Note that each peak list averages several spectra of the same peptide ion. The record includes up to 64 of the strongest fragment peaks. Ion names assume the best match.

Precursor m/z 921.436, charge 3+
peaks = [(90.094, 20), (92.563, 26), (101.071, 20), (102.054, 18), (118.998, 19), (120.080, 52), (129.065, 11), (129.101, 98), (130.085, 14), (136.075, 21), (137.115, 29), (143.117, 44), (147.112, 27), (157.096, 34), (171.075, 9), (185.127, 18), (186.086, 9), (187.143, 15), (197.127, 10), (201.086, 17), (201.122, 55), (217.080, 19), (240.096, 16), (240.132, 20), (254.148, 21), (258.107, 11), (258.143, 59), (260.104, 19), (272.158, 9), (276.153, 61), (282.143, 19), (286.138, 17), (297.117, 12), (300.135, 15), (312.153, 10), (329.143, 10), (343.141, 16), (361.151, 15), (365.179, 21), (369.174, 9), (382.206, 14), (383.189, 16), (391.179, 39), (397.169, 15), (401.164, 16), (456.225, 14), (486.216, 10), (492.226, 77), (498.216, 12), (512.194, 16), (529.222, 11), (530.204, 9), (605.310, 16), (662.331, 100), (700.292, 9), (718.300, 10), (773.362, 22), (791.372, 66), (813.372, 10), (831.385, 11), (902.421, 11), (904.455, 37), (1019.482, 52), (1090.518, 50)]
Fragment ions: 147.11 is y1, 276.15 is y2, 391.18 is y3, 492.23 is y4, 605.31 is y5, 662.33 is y6, 791.37 is y7, 904.46 is y8, 1019.48 is y9, 1090.52 is y10, 157.10 is b2, 260.10 is b3, 361.15 is b4, 718.30 is b7, 831.39 is b8, 902.42 is b9, 130.09 is y1-NH3, 258.14 is y2-H2O, 773.36 is y7-H2O, 343.14 is b4-H2O, 456.23 is b5-H2O, 700.29 is b7-H2O, 813.37 is b8-H2O, 129.10 is a2, 185.13 is int. LA, 186.09 is int. QG, 201.09 is int. AE, 217.08 is int. TD, 240.10 is int. EQ-H2O, 254.15 is int. GLT-H2O, 258.11 is int. EQ, 272.16 is int. GLT, 286.14 is int. GID, 329.14 is int. AEQ, 401.16 is int. GIDD, 101.07 is imm(Q), 102.05 is imm(E)
Top hit: GVCTLEDLAEQGIDDLADIEGLTDEK
Confidence: very strong, 99%
PTMs: none | Calculated monoisotopic mass: 2761.2852 Da | Matched intensity: 67% | Bonds covered: 16 of 25

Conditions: This sample is of Escherichia coli origin. Note that fragmentation was by HCD.